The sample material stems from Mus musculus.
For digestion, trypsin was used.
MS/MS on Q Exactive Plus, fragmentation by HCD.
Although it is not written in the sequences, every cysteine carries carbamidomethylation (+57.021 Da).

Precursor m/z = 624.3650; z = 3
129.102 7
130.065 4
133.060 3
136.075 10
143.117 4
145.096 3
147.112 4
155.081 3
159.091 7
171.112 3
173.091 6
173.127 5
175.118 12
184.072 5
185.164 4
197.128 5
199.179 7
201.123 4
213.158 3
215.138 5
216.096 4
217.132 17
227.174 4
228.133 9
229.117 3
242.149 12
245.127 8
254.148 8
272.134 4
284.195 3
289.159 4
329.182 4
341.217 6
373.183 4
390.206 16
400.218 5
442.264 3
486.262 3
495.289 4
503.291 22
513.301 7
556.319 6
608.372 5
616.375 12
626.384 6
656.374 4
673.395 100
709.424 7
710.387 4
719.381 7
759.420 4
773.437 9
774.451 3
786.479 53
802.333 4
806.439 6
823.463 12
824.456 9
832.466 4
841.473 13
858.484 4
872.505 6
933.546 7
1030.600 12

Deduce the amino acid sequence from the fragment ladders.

For the precursor at m/z 624.3650 in charge state 3+, the neutral mass is 1870.073 Da.

y-ion series, C-terminus onward, starting at 19.018 (water plus a proton):
y1 175.118: +156.100 = R
y2 289.159: +114.041 = N
y3 390.206: +101.047 = T
y4 503.291: +113.085 = L/I
y5 616.375: +113.084 = L/I
y6 673.395: +57.020 = G
y7 786.479: +113.084 = L/I
y8 933.546: +147.067 = F
y9 1030.600: +97.054 = P
Gap between the last y ion and the whole peptide (MH+): 840.48 = an unread stretch

The b series goes from the N-terminus, and its starting value is a proton (1.007):
b2 173.091: +172.084 = tentatively A + T, order unknown
b4 400.218: +227.127 = tentatively A + R, or L/I + N, or Q + V, order unknown
b5 513.301: +113.083 = L/I
b6 626.384: +113.083 = L/I
b8 841.473: +215.089 = tentatively N + T, or Q + S, order unknown

Result: [172.084][227.127]LL[215.089]PFLGLLTNR, incomplete where a mass is shown. Read L as L or I.

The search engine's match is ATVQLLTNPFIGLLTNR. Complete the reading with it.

172.084: AT, 172.085 by calculation
227.127: VQ, 227.127 by calculation
215.089: TN, 215.091 by calculation
Whole peptide: calculated 1870.068 Da, measured 1870.073.

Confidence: 99%
Identified fragments:
143.117,int(IG-CO)
145.096,a2+
155.081,b2-H2O+
171.112,int(IG)
173.091,b2+
173.127,int(TV-CO)
175.118,y1+
197.128,int(LT-H2O)
199.179,int(LL-CO)
201.123,int(TV)
215.138,int(LT)
216.096,int(TN)
217.132,int(PF-CO)
227.174,int(LL)
228.133,int(VQ)
242.149,int(QL)
245.127,int(PF)
254.148,b3-H2O+
272.134,y2-NH3+
284.195,int(IGL)
289.159,y2+
329.182,int(TVQ)
341.217,int(VQL)
373.183,y3-NH3+
390.206,y3+
400.218,b4+
442.264,int(TVQL)
486.262,y4-NH3+
495.289,b5-H2O+
503.291,y4+
513.301,b5+
608.372,b6-H2O+
616.375,y5+
626.384,b6+
656.374,y6-NH3+
673.395,y6+
709.424,b7-H2O+
786.479,y7+
823.463,b8-H2O+
841.473,b8+
933.546,y8+
1030.600,y9+